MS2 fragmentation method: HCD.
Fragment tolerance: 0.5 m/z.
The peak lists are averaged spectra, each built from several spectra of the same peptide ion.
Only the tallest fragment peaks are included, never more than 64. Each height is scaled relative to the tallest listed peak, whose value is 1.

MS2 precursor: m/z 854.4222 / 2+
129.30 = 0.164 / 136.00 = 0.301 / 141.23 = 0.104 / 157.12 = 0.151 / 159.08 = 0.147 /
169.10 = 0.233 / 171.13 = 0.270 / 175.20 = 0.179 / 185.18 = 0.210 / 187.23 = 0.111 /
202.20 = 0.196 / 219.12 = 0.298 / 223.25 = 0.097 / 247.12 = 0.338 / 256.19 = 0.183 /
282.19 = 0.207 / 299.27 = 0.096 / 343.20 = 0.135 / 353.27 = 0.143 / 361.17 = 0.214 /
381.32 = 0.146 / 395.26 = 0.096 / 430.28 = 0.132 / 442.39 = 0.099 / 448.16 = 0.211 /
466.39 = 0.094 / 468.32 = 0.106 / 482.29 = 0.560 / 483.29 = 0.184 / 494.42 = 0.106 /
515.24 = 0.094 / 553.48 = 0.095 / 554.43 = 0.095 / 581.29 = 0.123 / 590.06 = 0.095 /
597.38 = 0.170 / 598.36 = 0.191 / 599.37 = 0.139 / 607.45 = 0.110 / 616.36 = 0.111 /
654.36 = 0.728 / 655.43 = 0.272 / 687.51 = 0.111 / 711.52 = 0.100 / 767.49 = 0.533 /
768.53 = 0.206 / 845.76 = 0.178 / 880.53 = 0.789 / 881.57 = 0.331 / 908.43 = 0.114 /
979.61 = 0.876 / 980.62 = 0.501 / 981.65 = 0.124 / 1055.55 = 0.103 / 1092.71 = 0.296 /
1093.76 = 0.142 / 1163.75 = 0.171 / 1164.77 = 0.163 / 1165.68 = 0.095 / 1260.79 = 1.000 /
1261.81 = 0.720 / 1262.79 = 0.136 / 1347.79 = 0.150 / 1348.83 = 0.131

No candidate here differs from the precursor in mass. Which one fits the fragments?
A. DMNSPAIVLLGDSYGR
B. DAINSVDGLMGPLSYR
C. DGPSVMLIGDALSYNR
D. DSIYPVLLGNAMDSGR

A (DMNSPAIVLLGDSYGR).

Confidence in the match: high, 99%
Labelled peaks: imm(Y) 136.00, y1-H2O 157.12, y1 175.20, a2 219.12, b2 247.12, b3-H2O 343.20, b3 361.17, y3 395.26, b4-H2O 430.28, b4 448.16, y4 482.29, y4 isotope 483.29, y5 597.38, b6-H2O 598.36, b6 616.36, y6 654.36, y6 isotope 655.43, y7 767.49, y7 isotope 768.53, parent-H2O²⁺ 845.76, y8 880.53, y8 isotope 881.57, y9 979.61, y9 isotope 980.62, y10 1092.71, y10 isotope 1093.76, y11 1163.75, y12 1260.79, y12 isotope 1261.81, y13 1347.79, y13 isotope 1348.83